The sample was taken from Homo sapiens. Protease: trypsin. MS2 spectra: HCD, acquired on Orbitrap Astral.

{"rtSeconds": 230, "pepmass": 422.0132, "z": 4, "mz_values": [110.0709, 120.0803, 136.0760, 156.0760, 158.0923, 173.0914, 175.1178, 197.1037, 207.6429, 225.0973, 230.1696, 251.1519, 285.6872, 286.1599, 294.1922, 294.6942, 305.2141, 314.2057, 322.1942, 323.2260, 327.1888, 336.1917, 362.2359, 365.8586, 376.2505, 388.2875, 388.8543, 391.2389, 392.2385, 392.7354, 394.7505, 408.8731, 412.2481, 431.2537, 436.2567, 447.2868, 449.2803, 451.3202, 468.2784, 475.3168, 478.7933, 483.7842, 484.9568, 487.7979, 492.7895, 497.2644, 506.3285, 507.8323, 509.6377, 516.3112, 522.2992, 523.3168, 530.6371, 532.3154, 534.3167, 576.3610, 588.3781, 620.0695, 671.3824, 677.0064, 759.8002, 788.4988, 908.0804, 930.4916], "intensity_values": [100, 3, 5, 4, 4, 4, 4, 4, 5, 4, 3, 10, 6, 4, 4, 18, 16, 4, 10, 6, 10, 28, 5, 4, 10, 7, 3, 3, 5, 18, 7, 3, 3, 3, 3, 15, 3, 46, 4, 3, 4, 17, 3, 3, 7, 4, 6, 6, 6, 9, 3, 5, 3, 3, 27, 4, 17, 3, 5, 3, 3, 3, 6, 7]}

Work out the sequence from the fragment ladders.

The uncharged mass of the precursor at m/z 422.0132 (4+) is 1684.024 Da.

Take water plus a proton (19.018) as the start and read the y series from the C-terminus:
y1 451.3202: +432.3024 = K(+304.21)
y2 588.3781: +137.0579 = H
y4 788.4988: +200.1207 = a gap that may be L/I + S, or T + V (this step gives no order)
MH+ exceeds the last y ion by 896.53, corresponding to a gap that may be C(+57.02) + K(+304.21), after taking off the terminal +304.21 (this step gives no order)

Here is the b series, read from the N-terminus and starting from a proton (1.007):
b1 376.2505: +375.2432 = A with the terminal +304.21
b2 447.2868: +71.0363 = A
b3 534.3167: +87.0299 = S
b4 671.3824: +137.0657 = H

Joining the ladders at b 671.3824 and y 788.4988: 226.16 = a gap consistent with L/I + L/I

The steps fix [+304.2071]-AASH[226.16][200.1207]HK[+304.2071], where a mass stands for residues that they leave open.

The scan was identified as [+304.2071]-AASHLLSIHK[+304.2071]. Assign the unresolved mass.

226.16: LL, 226.168 by calculation
200.1207: SI, 200.116 by calculation
Its calculated mass is 1684.028 Da, and the precursor gives 1684.024.

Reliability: secure, 99%
Fragment matches: 451.3202 is y1 +K[+304.2071], 588.3781 is y2 +H, 294.6942 is y2^2, 788.4988 is y4 +SI, 394.7505 is y4^2, 507.8323 is y6^2 +LL, 576.3610 is y7^2 +H, 376.2505 is b1 +[+304.2071]-A, 447.2868 is b2 +A, 534.3167 is b3 +S, 671.3824 is b4 +H, 336.1917 is b4^2, 392.7354 is b5^2 +L, 449.2803 is b6^2 +L, 492.7895 is b7^2 +S, 412.2481 is b9^3 +IH, 516.3112 is b3-H2O, 327.1888 is b4-H2O^2, 483.7842 is b7-H2O^2, 506.3285 is a3, 197.1037 is int(SH-CO), 225.0973 is int(SH), 251.1519 is int(HL), 314.2057 is int(LLS), 110.0709 is immonium H, 305.2141 is tag ion